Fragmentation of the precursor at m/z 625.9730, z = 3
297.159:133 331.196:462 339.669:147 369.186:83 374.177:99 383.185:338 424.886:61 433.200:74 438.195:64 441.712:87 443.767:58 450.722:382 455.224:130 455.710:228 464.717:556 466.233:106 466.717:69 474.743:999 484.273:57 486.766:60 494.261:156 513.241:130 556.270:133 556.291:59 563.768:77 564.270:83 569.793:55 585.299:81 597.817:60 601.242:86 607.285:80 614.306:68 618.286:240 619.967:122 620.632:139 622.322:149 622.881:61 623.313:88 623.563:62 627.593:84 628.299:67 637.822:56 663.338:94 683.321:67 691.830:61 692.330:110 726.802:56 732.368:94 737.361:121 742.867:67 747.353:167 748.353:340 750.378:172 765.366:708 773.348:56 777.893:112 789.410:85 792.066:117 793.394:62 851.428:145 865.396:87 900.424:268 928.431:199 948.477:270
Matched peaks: 474.74 y8^2+ | 765.37 b7 | 464.72 b8^2+ | 331.20 y3 | 383.19 b7^2+ | 948.48 y8 | 618.29 int PTQQY | 455.71 b8-18^2+ | 928.43 b8 | 750.38 y6 | 747.35 b7-18 | 494.26 y4 | 622.32 y5 | 339.67 b6^2+ | 851.43 y7 | 556.27 y9^2+ | 513.24 b9^2+ | 455.22 int PTQQ | 619.97 p-18^3+ | 466.23 y8-17^2+ | 374.18 b7-18^2+ | 732.37 y6-18 | 865.40 b15^2+ | 564.27 b10^2+ 13C | 563.77 b10^2+ | 683.32 b12-17^2+ | 628.30 y11^2+ | 691.83 b12^2+ | 773.35 b13^2+
Candidate: HRPETGSYPTQQYPSK
Estimated probability: 99%
PTMs: none; Monoisotopic mass: 1874.8911 Da; From protein: P24 oleosin (LOC101509783, A0A1S2XJM3); Organism: Cicer arietinum; Residues the ladder does not order: H1-T5, P14-S15

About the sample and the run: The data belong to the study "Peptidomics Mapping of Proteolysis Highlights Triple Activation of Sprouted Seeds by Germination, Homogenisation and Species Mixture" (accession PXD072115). Instrument | timsTOF Pro.